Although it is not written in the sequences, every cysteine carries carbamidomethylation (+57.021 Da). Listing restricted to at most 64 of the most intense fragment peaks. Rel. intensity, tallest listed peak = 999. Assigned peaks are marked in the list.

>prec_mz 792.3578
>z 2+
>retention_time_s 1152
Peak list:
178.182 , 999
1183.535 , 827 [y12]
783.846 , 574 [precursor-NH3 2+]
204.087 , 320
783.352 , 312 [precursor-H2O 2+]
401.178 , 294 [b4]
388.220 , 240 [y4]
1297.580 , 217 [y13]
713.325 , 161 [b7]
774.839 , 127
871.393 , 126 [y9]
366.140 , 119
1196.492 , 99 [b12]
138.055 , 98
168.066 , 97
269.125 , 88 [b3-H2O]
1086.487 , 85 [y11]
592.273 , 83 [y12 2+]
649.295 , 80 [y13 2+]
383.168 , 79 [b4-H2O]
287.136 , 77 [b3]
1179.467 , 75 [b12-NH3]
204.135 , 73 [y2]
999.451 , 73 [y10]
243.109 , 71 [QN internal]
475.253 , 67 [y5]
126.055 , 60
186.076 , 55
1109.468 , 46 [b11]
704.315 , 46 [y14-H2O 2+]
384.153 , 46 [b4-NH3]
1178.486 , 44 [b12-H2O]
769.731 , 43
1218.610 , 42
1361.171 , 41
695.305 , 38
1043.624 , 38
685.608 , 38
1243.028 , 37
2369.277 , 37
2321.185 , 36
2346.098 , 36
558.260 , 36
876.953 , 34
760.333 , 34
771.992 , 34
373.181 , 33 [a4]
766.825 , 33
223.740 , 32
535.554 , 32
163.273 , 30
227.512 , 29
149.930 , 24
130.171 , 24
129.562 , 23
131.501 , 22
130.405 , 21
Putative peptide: GTQNPSQD(-h2o)QGNSPSGK (0.85)
Precursor error: +2.4 ppm; Intensity explained: 59%; Bonds covered: 8 of 15; Neutral mass: 1582.701 Da; Order not fixed by the main ion series: G1-Q3, D8-N11, P13-S14, G15-K16

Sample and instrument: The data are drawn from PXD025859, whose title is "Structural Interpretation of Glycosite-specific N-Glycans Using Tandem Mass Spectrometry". Protein cleavage by trypsin. Fragmentation: HCD; instrument: Orbitrap Fusion Lumos.